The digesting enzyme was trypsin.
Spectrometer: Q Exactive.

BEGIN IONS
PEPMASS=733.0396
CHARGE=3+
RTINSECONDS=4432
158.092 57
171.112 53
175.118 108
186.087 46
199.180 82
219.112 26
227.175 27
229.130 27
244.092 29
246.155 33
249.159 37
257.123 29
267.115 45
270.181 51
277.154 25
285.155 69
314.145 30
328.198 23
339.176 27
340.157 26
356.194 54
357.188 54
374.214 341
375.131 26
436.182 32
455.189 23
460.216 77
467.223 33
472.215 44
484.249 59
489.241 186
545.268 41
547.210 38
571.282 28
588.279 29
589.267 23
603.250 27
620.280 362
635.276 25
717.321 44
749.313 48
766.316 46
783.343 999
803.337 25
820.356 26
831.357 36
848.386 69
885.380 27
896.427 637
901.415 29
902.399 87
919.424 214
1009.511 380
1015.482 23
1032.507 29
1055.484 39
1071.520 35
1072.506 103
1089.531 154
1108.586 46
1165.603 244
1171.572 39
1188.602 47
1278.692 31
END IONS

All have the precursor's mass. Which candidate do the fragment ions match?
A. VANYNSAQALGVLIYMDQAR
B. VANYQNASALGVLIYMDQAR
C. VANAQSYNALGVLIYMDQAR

VANAQSYNALGVLIYMDQAR, choice C. Match counts for b and y ions: 18 for A, 18 for B and 21 for C.

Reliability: secure
Peak assignments:
y1-17: 158.092
b2: 171.112
y1: 175.118
internal-AN: 186.087
internal-LI-28: 199.180
internal-LI: 227.175
y2-17: 229.130
internal-DQ: 244.092
y2: 246.155
internal-IY-28: 249.159
internal-ANA: 257.123
internal-LGV: 270.181
internal-IY: 277.154
b3: 285.155
internal-NAQ: 314.145
a4: 328.198
b4: 356.194
y3-17: 357.188
y3: 374.214
internal-MDQ: 375.131
internal-SYNA: 436.182
b5-17: 467.223
y4-17: 472.215
b5: 484.249
y4: 489.241
b6: 571.282
y5-17: 603.250
y5: 620.280
b7-17: 717.321
y6-17: 766.316
y6: 783.343
b8-17: 831.357
b8: 848.386
y7: 896.427
b9-18: 901.415
b9-17: 902.399
b9: 919.424
y8: 1009.511
b10-17: 1015.482
b10: 1032.507
b11-18: 1071.520
b11-17: 1072.506
b11: 1089.531
y9: 1108.586
y10: 1165.603
b12-17: 1171.572
b12: 1188.602
y11: 1278.692